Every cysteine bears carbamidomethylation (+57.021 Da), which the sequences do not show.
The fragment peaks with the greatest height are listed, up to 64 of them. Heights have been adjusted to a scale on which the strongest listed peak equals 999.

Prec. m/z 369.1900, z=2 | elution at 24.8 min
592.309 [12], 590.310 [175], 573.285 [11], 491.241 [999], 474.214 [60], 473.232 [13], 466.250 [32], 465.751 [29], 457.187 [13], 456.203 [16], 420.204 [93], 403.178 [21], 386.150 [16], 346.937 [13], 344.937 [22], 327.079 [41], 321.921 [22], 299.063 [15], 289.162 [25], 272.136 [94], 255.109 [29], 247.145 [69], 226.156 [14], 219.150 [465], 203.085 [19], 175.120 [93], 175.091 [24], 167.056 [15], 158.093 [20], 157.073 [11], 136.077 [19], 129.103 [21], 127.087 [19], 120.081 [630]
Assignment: FVAMNR (prob. 0.90)
PTMs: none
Calculated monoisotopic mass: 736.3690 Da
Mass error: -4.9 ppm
Explained intensity: 89%
Backbone bonds with an ion: 5 of 5
From protein: Cytohesin-2 (CYTH2, Q99418)
Protein positions: 213-218
Stretches of unproven order: none
Peak annotations:
491.241  y4
120.081  imm(F)
219.150  a2
590.310  y5
272.136  y2-NH3
420.204  y3
175.120  y1
247.145  b2
474.214  y4-NH3
289.162  y2
175.091  int(AM-CO)
403.178  y3-NH3
158.093  y1-NH3
203.085  int(AM)
473.232  y4-H2O
573.285  y5-NH3

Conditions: Organism: Homo sapiens. Digestion: trypsin. Fragmentation | HCD.